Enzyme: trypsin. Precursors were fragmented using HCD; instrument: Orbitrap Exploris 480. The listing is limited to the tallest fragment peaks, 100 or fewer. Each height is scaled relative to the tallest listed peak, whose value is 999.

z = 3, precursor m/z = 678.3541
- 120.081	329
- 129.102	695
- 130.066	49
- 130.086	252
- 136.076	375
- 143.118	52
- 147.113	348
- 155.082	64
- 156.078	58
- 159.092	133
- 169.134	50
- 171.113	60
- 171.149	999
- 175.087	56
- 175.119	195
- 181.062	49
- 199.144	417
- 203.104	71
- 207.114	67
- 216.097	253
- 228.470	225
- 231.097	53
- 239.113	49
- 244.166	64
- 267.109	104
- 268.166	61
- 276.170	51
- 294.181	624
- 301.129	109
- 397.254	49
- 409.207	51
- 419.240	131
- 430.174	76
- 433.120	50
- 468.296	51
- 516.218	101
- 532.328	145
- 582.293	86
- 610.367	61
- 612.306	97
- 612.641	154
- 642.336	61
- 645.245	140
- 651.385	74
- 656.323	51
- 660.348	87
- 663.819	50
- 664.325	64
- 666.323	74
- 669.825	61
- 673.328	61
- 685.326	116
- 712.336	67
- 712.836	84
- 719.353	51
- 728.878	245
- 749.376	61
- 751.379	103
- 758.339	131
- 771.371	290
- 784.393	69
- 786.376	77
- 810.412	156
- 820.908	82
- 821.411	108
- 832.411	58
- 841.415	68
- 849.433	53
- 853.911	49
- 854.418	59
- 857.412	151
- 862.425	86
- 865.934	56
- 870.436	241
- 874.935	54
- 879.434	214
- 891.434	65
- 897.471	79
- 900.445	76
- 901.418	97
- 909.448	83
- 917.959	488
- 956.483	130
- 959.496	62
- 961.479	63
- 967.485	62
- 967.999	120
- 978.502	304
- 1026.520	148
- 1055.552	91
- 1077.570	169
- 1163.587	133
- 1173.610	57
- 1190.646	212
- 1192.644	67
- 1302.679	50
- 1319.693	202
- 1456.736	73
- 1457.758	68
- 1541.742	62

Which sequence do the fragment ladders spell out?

The precursor's neutral mass is 2032.040 Da, given m/z 678.3541 and charge 3+.

The y ladder begins at 19.018 (water plus a proton) and is read from the C-terminus:
y1 147.113: +128.095 = K
y2 294.181: +147.068 = F
y3 409.207: +115.026 = D
y 751.379: +342.172 = maybe R + W; order not shown
y 879.434: +128.055 = Q
y 978.502: +99.068 = V
y 1077.570: +99.068 = V
y 1190.646: +113.076 = L/I
y 1319.693: +129.047 = E
y 1456.736: +137.043 = H
Intact peptide (MH+) less the final y ion: 576.31 = unidentified residues

b series, reading in from the N-terminus, initial value a proton (1.007):
b2 199.144: +198.137 = perhaps V + V
b 956.483: +757.339 = unidentified residues
b 1055.552: +99.069 = V

Across the two ladders, b 199.144 to the complement of y 1456.736: 378.18 = unidentified residues

What the steps support is {198.137}{378.18}HELVVQ{342.172}DFK; they leave the rest open. Mass does not tell L from I, so L stands for either.

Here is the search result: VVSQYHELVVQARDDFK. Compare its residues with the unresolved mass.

198.137 = VV (calculated 198.137)
378.18 = SQY (calculated 378.154)
342.172 = ARD (calculated 342.165)
The peptide's calculated mass is 2032.038 Da.

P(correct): 99%
Fragment ions:
ion	m/z
y1 +K	147.113
y2 +F	294.181
y3 +D	409.207
y6 +ARD	751.379
y7 +Q	879.434
y8 +V	978.502
y9 +V	1077.570
y10 +L	1190.646
y11 +E	1319.693
y11++	660.348
y12 +H	1456.736
y12++	728.878
y13++ +Y	810.412
y15++ +SQ	917.959
y15+++	612.306
y16++ +V	967.485
b2 +VV	199.144
b8	956.483
b9 +V	1055.552
b15++	870.436
y1-H2O	129.102
y1-NH3	130.086
y2-H2O	276.170
y8-NH3	961.479
y10-NH3	1173.610
y11-NH3	1302.679
y14-NH3++	865.934
y15-NH3++	909.448
b3-H2O	268.166
a2	171.149
internal-SQ	216.097
internal-HE-CO	239.113
internal-HE	267.109
internal-YH	301.129
internal-YHE	430.174
internal-SQYH	516.218
imm(F)	120.081
imm(Y)	136.076
y15+++ M+1	612.641